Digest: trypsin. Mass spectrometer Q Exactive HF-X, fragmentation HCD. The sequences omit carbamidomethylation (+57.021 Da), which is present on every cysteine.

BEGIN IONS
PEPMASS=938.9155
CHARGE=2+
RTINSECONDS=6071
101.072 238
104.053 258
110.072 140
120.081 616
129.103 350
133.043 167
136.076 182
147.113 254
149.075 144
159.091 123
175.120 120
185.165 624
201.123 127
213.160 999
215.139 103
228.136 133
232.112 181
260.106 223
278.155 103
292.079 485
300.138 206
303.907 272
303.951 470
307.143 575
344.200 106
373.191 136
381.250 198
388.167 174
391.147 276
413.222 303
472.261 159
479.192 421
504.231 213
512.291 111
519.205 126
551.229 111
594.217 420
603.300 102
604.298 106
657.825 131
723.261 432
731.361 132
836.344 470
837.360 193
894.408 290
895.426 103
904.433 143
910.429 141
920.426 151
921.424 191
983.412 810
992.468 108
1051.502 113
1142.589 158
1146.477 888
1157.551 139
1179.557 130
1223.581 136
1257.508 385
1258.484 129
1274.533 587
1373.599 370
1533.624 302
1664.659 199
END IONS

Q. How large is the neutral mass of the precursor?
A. From (m/z − 1.00728) × 2 we get 1875.816 Da.

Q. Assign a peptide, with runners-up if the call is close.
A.
1) VLMCVQYFLEDGDCK (prob. 99%)

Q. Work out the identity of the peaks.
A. imm(Q) (101.072); imm(M) (104.053); imm(F) (120.081); y(1)-H2O (129.103); imm(C(cam)) (133.043); imm(Y) (136.076); y(1) (147.113); a(2) (185.165); b(2) (213.160); internal VQ (228.136); internal CV-CO (232.112); internal CV (260.106); internal MC (292.079); y(2) (307.143); b(3) (344.200); internal CVQ (388.167); internal MCV (391.147); y(4) (479.192); b(4) (504.231); internal MCVQ (519.205); internal CVQY (551.229); y(5) (594.217); b(5) (603.300); y(6) (723.261); b(6) (731.361); y(7) (836.344); y(8) (983.412); y(9) (1146.477); y(10)-NH3 (1257.508); y(10) (1274.533); y(11) (1373.599); y(12) (1533.624); y(13) (1664.659)

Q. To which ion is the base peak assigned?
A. m/z 213.160 is b(2): the first 2 residues (VL), charge 1+.

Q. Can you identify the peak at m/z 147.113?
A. The annotation at m/z 147.113 is y(1), which stands for the last residue (K), charge 1+.

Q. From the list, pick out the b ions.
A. b2, b3, b4, b5 and b6.